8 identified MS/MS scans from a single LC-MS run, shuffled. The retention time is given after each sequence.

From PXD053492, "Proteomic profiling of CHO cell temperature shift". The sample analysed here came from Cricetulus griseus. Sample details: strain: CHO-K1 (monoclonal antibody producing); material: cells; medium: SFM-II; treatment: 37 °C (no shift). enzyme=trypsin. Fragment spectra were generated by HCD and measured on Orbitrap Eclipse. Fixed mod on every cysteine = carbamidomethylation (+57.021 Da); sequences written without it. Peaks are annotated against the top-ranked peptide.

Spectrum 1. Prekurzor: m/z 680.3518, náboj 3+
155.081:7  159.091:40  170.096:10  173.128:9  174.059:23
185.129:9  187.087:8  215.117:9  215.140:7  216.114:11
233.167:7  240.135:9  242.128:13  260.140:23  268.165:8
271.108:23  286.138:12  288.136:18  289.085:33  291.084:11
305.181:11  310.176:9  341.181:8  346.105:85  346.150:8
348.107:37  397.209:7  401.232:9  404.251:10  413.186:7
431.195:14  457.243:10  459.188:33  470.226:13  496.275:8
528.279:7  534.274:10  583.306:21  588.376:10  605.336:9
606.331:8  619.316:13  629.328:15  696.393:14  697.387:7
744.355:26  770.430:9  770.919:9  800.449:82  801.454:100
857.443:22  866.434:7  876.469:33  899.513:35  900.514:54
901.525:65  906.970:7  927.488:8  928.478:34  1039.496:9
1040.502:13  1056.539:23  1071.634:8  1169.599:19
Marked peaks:
310.176	y2
457.243	y3
528.279	y4
629.328	y5
744.355	y6
857.443	y7
928.478	y8
1056.539	y9
1169.599	y10
770.430	y13++
876.469	y15++
288.136	b2
1039.496	y9-NH3
583.306	b10-NH3++
260.140	a2
341.181	int PDK
470.226	int PDKE
696.393	int PDKEIL
159.091	imm. W
Proposed peptide: WTPDKEILQALDTAFYK, 99%
Recorded at 121.3 min

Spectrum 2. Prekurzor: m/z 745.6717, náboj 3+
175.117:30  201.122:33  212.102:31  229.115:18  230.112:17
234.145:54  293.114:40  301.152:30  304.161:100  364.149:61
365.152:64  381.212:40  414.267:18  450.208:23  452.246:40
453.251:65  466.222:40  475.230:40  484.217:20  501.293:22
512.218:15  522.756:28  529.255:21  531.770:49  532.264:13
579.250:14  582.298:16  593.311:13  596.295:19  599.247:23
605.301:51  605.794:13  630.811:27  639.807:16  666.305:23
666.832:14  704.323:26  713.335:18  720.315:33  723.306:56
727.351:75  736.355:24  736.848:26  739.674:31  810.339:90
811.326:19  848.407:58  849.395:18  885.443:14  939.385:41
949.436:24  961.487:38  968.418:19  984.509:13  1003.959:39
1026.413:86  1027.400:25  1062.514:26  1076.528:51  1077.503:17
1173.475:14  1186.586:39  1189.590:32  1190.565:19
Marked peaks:
175.117	y1
450.208	y4
579.250	y5
723.306	y7
810.339	y8
939.385	y9
1026.413	y10
1173.475	y11
968.418	y18++
1003.959	y19++
229.115	b2
593.311	b5
949.436	b9
475.230	b9++
1062.514	b10
531.770	b10++
605.301	b11++
713.335	b13++
466.222	b9-H2O++
522.756	b10-H2O++
596.295	b11-H2O++
639.807	b12-H2O++
704.323	b13-H2O++
201.122	a2
739.674	precursor-H2O+++
364.149	int FSE
Proposed peptide: EVAHRPGSDLFSESGSEMSGR, 99%
Recorded at 53.8 min

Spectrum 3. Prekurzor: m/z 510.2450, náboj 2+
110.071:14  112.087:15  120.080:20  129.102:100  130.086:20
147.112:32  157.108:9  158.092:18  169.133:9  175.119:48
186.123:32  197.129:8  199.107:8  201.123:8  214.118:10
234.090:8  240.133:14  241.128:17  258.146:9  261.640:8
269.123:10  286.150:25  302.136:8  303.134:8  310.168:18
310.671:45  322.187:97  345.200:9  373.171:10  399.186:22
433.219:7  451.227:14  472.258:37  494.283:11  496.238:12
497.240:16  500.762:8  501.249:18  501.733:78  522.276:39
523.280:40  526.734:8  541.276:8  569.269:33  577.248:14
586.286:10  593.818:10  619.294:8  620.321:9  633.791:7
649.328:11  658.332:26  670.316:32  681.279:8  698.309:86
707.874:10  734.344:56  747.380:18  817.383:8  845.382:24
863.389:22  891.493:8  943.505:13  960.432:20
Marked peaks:
175.119	y1
322.187	y2
451.227	y3
734.344	y6
863.389	y7
286.150	b2
569.269	b5
698.309	b6
845.382	b7
157.108	y1-H2O
158.092	y1-NH3
433.219	y3-H2O
269.123	b2-NH3
681.279	b6-NH3
541.276	a5
670.316	a6
817.383	a7
501.249	precursor-H2O++
501.733	precursor-NH3++
112.087	imm. R-NH3
120.080	imm. F
Proposed peptide: REPGEEFR, 99%
Recorded at 24.4 min

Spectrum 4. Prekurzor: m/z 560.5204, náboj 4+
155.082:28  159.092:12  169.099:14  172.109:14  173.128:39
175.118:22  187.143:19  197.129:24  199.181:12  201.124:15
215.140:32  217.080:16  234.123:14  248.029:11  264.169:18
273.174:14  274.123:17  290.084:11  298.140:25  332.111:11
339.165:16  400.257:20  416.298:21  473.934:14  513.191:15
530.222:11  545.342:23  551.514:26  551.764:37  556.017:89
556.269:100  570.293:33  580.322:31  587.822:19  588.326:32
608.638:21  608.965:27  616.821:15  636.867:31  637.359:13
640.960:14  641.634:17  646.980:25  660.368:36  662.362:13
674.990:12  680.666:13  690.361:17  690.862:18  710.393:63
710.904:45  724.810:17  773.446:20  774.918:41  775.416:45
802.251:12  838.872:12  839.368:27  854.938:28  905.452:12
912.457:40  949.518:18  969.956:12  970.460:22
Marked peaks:
175.118	y1
416.298	y3
545.342	y4
273.174	y4++
660.368	y5
773.446	y6
580.322	y9++
636.867	y10++
710.393	y11++
473.934	y11+++
774.918	y12++
854.938	y13++
570.293	y13+++
912.457	y14++
608.638	y14+++
969.956	y15++
646.980	y15+++
680.666	y16+++
264.169	y4-H2O++
513.191	b5-H2O
802.251	b7-H2O
724.810	b12-H2O++
838.872	b14-H2O++
839.368	b14-NH3++
172.109	a2
556.017	precursor-H2O++++
556.269	precursor-NH3++++
217.080	int TD
332.111	int TDD
775.416	y12++ isotope
970.460	y15++ isotope
Proposed peptide: QATDDCEFLRTELDELKR, 99%
Recorded at 85.0 min

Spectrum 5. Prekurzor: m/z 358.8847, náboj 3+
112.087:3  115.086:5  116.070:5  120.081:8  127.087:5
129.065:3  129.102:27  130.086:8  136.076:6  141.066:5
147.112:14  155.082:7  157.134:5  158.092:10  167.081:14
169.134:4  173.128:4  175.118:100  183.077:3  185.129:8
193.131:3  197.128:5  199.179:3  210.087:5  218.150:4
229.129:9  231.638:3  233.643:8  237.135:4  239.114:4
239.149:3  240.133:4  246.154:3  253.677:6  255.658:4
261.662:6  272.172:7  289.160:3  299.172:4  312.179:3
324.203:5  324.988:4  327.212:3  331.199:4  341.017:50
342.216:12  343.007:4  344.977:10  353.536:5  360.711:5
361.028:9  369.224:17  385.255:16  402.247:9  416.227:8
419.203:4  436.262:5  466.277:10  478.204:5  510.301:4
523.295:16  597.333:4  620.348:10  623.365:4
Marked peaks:
175.118	y1
272.172	y2
369.224	y3
466.277	y4
233.643	y4++
523.295	y5
402.247	b8++
158.092	y1-NH3
239.149	b2-H2O
240.133	b2-NH3
120.081	b2-H2O++
112.087	imm. R-NH3
Proposed peptide: QKPVVGPPPR, 95%
Recorded at 25.6 min

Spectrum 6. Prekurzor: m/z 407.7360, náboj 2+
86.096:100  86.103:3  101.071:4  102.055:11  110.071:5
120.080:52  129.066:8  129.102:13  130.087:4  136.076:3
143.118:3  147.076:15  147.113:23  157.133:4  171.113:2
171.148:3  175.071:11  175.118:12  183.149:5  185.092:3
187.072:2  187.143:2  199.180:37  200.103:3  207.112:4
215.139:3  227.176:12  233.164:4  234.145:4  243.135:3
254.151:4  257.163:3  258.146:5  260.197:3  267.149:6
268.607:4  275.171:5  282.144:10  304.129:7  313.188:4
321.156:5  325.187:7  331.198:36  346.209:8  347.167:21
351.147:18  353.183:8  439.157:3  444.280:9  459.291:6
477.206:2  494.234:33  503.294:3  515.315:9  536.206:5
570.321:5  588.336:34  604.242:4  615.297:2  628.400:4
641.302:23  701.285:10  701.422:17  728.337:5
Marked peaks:
147.113	y1
234.145	y2
331.198	y3
444.280	y4
515.315	y5
628.400	y6
187.072	b2
129.102	y1-H2O
130.087	y1-NH3
313.188	y3-H2O
282.144	b3-H2O
353.183	b4-H2O
102.055	a1
86.096	imm. L/I
Proposed peptide: EGLALPSK, 99%
Recorded at 50.4 min

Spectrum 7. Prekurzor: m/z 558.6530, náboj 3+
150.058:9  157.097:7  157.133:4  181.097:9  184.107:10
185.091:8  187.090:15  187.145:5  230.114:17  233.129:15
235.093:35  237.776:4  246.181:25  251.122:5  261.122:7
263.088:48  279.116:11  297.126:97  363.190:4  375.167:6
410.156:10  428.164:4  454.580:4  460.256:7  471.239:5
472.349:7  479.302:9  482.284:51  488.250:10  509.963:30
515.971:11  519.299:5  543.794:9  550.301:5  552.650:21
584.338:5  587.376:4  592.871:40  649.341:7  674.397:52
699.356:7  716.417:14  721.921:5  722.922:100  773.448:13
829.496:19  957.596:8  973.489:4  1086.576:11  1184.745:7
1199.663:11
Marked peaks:
246.181	y2
472.349	y4
587.376	y5
716.417	y6
829.496	y7
957.596	y8
479.302	y8++
592.871	y11++
674.397	y12++
722.922	y13++
482.284	y13+++
773.448	y14++
515.971	y14+++
230.114	b3
649.341	b13-H2O++
552.650	precursor-H2O+++
233.129	int PY-CO
261.122	int PY
375.167	int PYGG
488.250	int PYGGI
Proposed peptide: GATPYGGIKLEDLIVK, 99%
Recorded at 92.2 min

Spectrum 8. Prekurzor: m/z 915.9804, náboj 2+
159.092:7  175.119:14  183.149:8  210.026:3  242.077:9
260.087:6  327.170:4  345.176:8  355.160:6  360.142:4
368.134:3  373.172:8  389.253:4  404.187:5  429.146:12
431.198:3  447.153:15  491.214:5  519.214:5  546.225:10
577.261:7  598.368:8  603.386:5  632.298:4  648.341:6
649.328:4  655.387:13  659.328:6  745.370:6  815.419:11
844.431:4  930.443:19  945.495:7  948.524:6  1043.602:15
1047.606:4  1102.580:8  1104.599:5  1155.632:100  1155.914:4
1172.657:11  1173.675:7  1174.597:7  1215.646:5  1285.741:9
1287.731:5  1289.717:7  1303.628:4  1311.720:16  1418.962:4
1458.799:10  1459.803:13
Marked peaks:
175.119	y1
404.187	y3
519.214	y4
632.298	y5
945.495	y8
1155.632	y10
1311.720	y12
1458.799	y13
260.087	b3
373.172	b4
577.261	b6
242.077	b3-H2O
355.160	b4-H2O
345.176	a4
1459.803	y13 isotope
Proposed peptide: DSGIFGVPLTVLLDNDR, 99%
Recorded at 137.8 min